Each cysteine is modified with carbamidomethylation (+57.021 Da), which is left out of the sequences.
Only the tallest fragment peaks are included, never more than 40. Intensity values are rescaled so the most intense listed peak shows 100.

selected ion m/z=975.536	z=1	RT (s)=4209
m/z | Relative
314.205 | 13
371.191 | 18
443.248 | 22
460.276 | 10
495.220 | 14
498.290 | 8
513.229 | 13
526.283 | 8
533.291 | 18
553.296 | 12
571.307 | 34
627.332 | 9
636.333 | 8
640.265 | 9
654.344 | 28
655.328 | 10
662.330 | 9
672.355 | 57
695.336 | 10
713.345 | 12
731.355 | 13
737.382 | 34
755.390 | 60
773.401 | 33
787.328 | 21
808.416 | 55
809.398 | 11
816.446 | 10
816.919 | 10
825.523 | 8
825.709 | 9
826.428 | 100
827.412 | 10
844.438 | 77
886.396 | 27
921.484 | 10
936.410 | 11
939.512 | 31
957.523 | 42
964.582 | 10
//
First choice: SLIEQTTAL, probability 99%
Matched intensity: 61%; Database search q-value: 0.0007; Source protein: FGFR1 oncogene partner 2 (FGFR1OP2, Q9NVK5); Residues: 28-36; Measured neutral mass: 974.529 Da; Residues the ladder does not order: S1-I3
Fragment matches: 826.43 b8-H2O, 844.44 b8, 755.39 b7-H2O, 672.36 b6, 957.52 precursor-H2O, 571.31 b5, 773.40 b7, 654.34 b6-H2O, 443.25 b4, 533.29 y5, 371.19 int(IEQ), 314.21 b3, 553.30 b5-H2O, 655.33 b6-NH3, 816.45 a8, 827.41 b8-NH3, 662.33 y6

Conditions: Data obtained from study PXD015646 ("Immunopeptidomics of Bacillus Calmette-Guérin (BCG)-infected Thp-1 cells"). The peptides were analyzed without enzymatic digestion. For these measurements the instrument was Orbitrap Fusion Lumos.